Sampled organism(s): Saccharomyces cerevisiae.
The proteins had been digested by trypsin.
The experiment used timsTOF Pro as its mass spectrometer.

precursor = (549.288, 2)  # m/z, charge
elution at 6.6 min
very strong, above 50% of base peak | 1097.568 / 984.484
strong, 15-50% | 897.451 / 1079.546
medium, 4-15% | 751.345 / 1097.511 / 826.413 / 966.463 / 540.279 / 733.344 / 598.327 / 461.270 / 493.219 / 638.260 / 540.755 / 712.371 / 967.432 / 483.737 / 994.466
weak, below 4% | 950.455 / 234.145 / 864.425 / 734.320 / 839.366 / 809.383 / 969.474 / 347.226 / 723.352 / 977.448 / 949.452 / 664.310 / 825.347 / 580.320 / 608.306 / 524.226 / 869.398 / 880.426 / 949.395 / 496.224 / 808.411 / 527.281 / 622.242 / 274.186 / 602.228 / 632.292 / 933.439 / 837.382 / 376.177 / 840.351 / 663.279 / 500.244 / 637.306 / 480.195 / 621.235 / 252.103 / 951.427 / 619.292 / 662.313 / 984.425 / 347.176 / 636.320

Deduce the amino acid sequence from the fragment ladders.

With a charge of 2+, the precursor at m/z 549.288 amounts to 1096.561 Da as a neutral molecule.

y series from the C-terminal end, starting value H2O + H+ (19.018):
y2 234.145: +215.127 = a gap, perhaps K + S
y3 347.226: +113.081 = L/I
y4 461.270: +114.044 = N
y5 598.327: +137.057 = H
y6 712.371: +114.044 = N
y7 826.413: +114.042 = N
y8 897.451: +71.038 = A
y9 984.484: +87.033 = S
The gap from the last y ion to the whole peptide (MH+) is 113.08, which corresponds to L/I

With a proton (1.007) as the starting point, the b ladder from the N-terminus reads:
b(n) 500.244: +499.237 = a gap, not read here
b(n) 637.306: +137.062 = H
b(n) 751.345: +114.039 = N
b(n) 864.425: +113.080 = L/I
What remains between the final b ion and the whole peptide (MH+, less water)? 215.13 = a gap, perhaps K + S

The steps fix LSANNHNL<215.127>, where a mass stands for residues that they leave open. Each L may be isoleucine.

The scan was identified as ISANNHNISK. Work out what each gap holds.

Gap 215.127 -> SK (215.127)
Whole peptide: calculated 1096.563 Da, measured 1096.561.

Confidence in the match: almost certain, 99%
Annotation:
  234.145 y2
  347.226 y3
  376.177 b7++
  461.270 y4
  480.195 int NNHN
  483.737 y9-H2O++
  500.244 b5
  540.279 p-H2O++
  580.320 y5-H2O
  598.327 y5
  619.292 b6-H2O
  637.306 b6
  712.371 y6
  723.352 a7
  734.320 b7-NH3
  751.345 b7
  808.411 y7-H2O
  809.383 y7-NH3
  826.413 y7
  864.425 b8
  880.426 y8-NH3
  897.451 y8
  966.463 y9-H2O
  984.484 y9
  1097.568 p